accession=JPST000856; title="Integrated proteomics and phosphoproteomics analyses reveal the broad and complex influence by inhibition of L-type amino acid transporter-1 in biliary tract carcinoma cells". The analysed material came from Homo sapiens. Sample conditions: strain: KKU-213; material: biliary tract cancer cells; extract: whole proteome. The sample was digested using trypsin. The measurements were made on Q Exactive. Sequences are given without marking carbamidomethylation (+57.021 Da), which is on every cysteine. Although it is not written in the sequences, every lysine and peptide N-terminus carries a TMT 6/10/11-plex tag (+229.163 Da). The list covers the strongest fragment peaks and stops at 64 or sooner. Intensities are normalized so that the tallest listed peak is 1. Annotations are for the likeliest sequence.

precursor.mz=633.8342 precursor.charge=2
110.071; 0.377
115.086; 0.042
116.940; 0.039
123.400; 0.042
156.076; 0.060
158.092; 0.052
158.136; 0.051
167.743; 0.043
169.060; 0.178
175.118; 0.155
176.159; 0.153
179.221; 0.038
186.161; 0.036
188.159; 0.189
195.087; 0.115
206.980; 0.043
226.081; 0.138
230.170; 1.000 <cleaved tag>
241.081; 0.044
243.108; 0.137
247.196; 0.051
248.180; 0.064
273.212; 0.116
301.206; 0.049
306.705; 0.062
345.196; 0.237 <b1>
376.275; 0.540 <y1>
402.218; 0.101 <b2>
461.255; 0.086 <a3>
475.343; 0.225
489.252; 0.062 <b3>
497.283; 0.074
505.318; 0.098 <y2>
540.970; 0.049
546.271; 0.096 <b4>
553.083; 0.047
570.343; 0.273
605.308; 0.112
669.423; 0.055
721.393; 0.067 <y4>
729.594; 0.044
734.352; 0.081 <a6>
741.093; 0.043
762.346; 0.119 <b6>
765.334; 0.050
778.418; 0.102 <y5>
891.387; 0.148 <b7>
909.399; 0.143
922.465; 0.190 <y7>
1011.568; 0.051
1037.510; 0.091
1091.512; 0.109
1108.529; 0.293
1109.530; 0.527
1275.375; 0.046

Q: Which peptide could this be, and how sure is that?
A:
1. DGSGSEEK, firm

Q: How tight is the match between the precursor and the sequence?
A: The m/z calculates to 633.8325, so the error is +2.6 ppm.

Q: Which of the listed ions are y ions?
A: y1, y2, y4, y5 and y7.

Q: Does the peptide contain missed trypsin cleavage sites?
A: The peptide contains none.

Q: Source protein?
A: Mitotic deacetylase-associated SANT domain protein (MIDEAS, Q6PJG2), residues 484 to 491.